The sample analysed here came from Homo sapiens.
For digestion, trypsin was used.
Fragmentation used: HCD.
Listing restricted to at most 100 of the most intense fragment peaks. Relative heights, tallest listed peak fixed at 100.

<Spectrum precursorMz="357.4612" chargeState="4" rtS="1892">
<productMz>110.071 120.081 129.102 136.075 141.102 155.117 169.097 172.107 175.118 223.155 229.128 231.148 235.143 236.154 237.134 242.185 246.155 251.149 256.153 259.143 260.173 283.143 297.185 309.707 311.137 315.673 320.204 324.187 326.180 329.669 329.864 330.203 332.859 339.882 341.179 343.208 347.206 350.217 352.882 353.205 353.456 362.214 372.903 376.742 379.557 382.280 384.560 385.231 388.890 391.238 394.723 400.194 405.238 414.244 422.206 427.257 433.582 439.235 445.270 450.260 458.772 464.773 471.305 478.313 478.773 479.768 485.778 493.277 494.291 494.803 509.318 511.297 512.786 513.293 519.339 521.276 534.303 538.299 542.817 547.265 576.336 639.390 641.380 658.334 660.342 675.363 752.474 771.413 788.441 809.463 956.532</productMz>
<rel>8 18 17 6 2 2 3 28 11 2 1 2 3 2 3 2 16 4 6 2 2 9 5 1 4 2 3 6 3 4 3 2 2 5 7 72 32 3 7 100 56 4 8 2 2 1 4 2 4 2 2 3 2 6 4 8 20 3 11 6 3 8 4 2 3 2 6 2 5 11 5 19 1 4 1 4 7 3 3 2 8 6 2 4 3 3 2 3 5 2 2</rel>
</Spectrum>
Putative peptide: KFYVHIKPAPAR, probability 99%
Calculated monoisotopic mass: 1425.8245 Da
Precursor mass error: -6.2 ppm
Backbone bonds with an ion: 11 of 11
Protein's organism: Homo sapiens
Precursor neutral mass: 1425.816 Da
Order not shown by the fragments: none
Peak labels: 175.118 (y1); 246.155 (y2); 343.208 (y3); 172.107 (y3++); 414.244 (y4); 511.297 (y5); 256.153 (y5++); 639.390 (y6); 752.474 (y7); 376.742 (y7++); 445.270 (y8++); 297.185 (y8+++); 494.803 (y9++); 330.203 (y9+++); 576.336 (y10++); 384.560 (y10+++); 433.582 (y11+++); 439.235 (b3); 538.299 (b4); 675.363 (b5); 788.441 (b6); 394.723 (b6++); 458.772 (b7++); 542.817 (b9++); 362.214 (b9+++); 229.128 (y2-NH3); 326.180 (y3-NH3); 259.143 (b2-NH3); 422.206 (b3-NH3); 521.276 (b4-NH3); 658.334 (b5-NH3); 329.669 (b5-NH3++); 771.413 (b6-NH3); 450.260 (b7-NH3++); 534.303 (b9-NH3++); 353.205 (precursor-NH3++++); 141.102 (internal PA-CO); 169.097 (internal PA); 223.155 (internal HI-CO); 237.134 (internal VH); 242.185 (internal IK); 251.149 (internal HI); 283.143 (internal FY-CO); 311.137 (internal FY); 350.217 (internal VHI); 400.194 (internal YVH); 478.313 (internal VHIK); 547.265 (internal FYVH); 110.071 (imm H); 120.081 (imm F); 136.075 (imm Y); 353.456 (precursor-NH3++++ 13C)